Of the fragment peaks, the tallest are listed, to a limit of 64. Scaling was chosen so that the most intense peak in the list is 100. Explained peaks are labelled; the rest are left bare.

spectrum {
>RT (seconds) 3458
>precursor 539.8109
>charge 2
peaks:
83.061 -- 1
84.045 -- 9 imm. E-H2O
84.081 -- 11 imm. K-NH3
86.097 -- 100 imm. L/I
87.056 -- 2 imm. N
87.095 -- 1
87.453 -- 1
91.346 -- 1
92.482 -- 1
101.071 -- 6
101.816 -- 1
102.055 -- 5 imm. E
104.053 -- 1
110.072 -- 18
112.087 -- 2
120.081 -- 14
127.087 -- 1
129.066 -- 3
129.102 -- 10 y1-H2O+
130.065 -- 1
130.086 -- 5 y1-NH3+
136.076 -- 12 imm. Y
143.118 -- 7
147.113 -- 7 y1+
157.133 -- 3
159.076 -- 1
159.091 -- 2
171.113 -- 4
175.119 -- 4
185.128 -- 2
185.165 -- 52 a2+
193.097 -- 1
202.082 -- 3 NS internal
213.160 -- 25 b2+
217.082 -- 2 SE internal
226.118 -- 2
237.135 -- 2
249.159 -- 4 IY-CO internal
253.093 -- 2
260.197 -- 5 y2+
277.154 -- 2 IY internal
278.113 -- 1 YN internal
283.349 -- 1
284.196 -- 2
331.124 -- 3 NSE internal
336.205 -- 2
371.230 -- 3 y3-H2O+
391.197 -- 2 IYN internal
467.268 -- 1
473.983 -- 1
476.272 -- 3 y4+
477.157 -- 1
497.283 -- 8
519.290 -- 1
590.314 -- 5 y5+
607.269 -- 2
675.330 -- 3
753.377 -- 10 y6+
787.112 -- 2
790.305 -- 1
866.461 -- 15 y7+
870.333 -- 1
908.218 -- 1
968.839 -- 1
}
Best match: IVIYNSELK (0.99)
Modifications: none
Monoisotopic mass: 1077.6070 Da
Error: +0.2 ppm
Matched intensity: 72%
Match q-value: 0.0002
Residues whose order the peaks leave open: I1-V2, S6-E7

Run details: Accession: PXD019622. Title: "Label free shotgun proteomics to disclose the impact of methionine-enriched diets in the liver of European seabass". The specimen is from Dicentrarchus labrax. Sample conditions: material: liver; time: 85 days of feeding. The protease here was trypsin. Run on Q Exactive.